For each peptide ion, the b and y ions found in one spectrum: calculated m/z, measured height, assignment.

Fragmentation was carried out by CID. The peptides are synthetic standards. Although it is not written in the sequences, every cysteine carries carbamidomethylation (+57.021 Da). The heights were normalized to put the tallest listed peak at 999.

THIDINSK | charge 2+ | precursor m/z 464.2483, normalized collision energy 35
	[147.113,10] (y(1))
	[234.145,40] (y(2))
	[239.114,549] (b(2))
	[348.188,40] (y(3))
	[352.198,220] (b(3))
	[391.196,70] (b(7)++)
	[413.725,370] (y(7)++)
	[576.299,290] (y(5))
	[580.309,30] (b(5))
	[689.383,999] (y(6))
	[694.352,40] (b(6))
	[781.384,20] (b(7))

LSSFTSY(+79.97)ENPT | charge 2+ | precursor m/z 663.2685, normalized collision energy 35
	[217.118,519] (y(2))
	[331.161,60] (y(3))
	[435.224,60] (b(4))
	[460.204,40] (y(4))
	[536.271,160] (b(5))
	[623.304,170] (b(6))
	[703.233,160] (y(5))
	[790.266,190] (y(6))
	[866.333,60] (b(7))
	[891.313,120] (y(7))
	[995.376,140] (b(8))
	[1038.382,20] (y(8))
	[1109.419,999] (b(9))

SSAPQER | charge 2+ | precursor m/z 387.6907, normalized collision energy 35
	[175.119,190] (y(1))
	[246.108,100] (b(3))
	[265.140,290] (y(4)++)
	[300.659,589] (y(5)++)
	[304.162,20] (y(2))
	[343.161,10] (b(4))
	[344.175,40] (y(6)++)
	[432.220,30] (y(3))
	[471.220,10] (b(5))
	[529.273,999] (y(4))
	[600.310,500] (y(5))
	[687.342,10] (y(6))

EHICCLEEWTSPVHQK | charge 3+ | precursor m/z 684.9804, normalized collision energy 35
	[267.109,60] (b(2))
	[275.171,70] (y(2))
	[304.679,60] (y(5)++)
	[348.195,70] (y(6)++)
	[380.193,80] (b(3))
	[398.719,60] (y(7)++)
	[412.230,100] (y(3))
	[471.694,30] (b(7)++)
	[491.759,150] (y(8)++)
	[511.299,20] (y(4))
	[536.215,30] (b(8)++)
	[556.280,120] (y(9)++)
	[608.352,480] (y(5))
	[620.801,90] (y(10)++)
	[629.255,50] (b(9)++)
	[677.344,70] (y(11)++)
	[695.383,380] (y(6))
	[700.254,30] (b(5))
	[723.295,30] (b(11)++)
	[757.359,130] (y(12)++)
	[796.431,480] (y(7))
	[813.338,50] (b(6))
	[821.355,20] (b(13)++)
	[837.374,799] (y(13)++)
	[889.885,130] (b(14)++)
	[893.916,999] (y(14)++)
	[942.381,80] (b(7))
	[953.914,90] (b(15)++)
	[982.510,130] (y(8))
	[1071.423,170] (b(8))
	[1111.553,70] (y(9))
	[1240.596,50] (y(10))
	[1257.503,30] (b(9))
	[1358.550,20] (b(10))
	[1445.582,10] (b(11))

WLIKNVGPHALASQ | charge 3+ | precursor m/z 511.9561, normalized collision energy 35
	[147.076,33] (y(1))
	[234.108,88] (y(2))
	[300.171,33] (b(2))
	[305.146,22] (y(3))
	[413.255,11] (b(3))
	[497.259,11] (y(10)++)
	[558.819,22] (b(10)++)
	[615.361,121] (b(11)++)
	[617.849,44] (y(12)++)
	[650.880,768] (b(12)++)
	[694.396,999] (b(13)++)